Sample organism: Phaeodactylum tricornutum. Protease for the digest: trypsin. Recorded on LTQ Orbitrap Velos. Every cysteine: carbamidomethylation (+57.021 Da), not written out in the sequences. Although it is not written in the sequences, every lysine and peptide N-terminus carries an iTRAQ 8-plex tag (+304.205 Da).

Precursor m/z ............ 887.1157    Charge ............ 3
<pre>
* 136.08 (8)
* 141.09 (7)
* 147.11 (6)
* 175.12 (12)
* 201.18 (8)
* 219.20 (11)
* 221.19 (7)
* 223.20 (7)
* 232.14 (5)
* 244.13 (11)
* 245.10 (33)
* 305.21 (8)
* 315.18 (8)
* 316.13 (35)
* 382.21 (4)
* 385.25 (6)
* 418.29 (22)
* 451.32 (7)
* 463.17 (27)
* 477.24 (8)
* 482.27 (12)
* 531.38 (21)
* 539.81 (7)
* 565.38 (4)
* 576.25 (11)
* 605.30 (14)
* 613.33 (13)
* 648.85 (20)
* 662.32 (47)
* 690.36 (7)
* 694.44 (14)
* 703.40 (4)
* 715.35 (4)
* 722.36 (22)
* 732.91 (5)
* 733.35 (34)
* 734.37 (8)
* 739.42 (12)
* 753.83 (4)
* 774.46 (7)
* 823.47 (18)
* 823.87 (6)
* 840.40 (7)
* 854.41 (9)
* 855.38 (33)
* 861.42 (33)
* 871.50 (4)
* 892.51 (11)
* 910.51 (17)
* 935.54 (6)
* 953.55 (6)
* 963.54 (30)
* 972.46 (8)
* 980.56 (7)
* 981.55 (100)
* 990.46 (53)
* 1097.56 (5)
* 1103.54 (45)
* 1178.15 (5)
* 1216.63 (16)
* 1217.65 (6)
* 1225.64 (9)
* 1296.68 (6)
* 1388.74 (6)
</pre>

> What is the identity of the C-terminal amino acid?
Arginine (R)

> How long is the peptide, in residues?
23 amino acid residues.

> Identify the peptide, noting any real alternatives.
LLYESAPM[+15.9949]AM[+15.9949]ILEQAGGAGSTGR - 99%

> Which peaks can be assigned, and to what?
imm. Y at 136.08, y1 at 175.12, y2 at 232.14, PM[+15.9949] internal at 245.10, whole tag at 305.21, y3-18 at 315.18, APM[+15.9949] internal at 316.13, b1 at 418.29, PM[+15.9949]AM[+15.9949] internal at 463.17, y5 at 477.24, b2 at 531.38, PM[+15.9949]AM[+15.9949]I internal at 576.25, y7 at 605.30, y8 at 662.32, b3 at 694.44, y9-18 at 715.35, y9 at 733.35, b4 at 823.47, y10 at 861.42, b5-18 at 892.51, b5 at 910.51, a6 at 953.55, b6-18 at 963.54, y11-18 at 972.46, b6 at 981.55, y11 at 990.46, y12 at 1103.54, y13 at 1216.63, b8 at 1225.64, b9 at 1296.68